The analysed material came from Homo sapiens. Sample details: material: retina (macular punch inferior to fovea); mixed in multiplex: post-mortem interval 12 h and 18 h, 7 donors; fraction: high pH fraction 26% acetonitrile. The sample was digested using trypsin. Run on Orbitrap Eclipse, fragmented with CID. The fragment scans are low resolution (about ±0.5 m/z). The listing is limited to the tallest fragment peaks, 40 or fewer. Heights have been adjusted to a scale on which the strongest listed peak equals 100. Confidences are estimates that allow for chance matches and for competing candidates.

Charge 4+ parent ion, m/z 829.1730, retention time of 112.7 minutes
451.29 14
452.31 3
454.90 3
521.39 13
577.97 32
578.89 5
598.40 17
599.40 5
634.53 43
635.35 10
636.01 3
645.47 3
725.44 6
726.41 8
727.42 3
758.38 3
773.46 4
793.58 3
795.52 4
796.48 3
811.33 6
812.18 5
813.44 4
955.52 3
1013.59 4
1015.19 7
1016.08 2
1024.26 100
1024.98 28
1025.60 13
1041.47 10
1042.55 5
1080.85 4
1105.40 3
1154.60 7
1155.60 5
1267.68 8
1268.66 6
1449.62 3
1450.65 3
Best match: [+304.2071]-EEYSLDLIPFDGDLLSMESEGAFK[+304.2071] - 90%
Modifications: a TMTpro tag on the N-terminus and a TMTpro tag on K24; Chemical formula: C137[13C]14H231N27[15N]4O49S; Monoisotopic mass: 3312.6609 Da; Error: +0.6 ppm; Intensity explained: 70%; Bond coverage: 8 of 23; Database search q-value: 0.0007; Protein: Vacuolar protein sorting-associated protein 33A (VPS33A, Q96AX1); Protein positions: 138-161; Taxon: Homo sapiens; Neutral mass: 3312.663 Da; Residues the ladder does not order: E1-S4, L5-D6, P9-D13, S16-A22
What each peak is:
451.29: y1
452.31: y1 iso1
521.39: b6(2+)
577.97: b7(2+)
598.40: y2
599.40: y2 iso1
634.53: b8(2+)
645.47: y9(2+)
758.38: y11(2+)
813.44: b4
1015.19: y16-H2O(2+)
1024.26: y16(2+)
1041.47: b6
1042.55: b6 iso1
1080.85: y17(2+)
1154.60: b7
1155.60: b7 iso1
1267.68: b8
1268.66: b8 iso1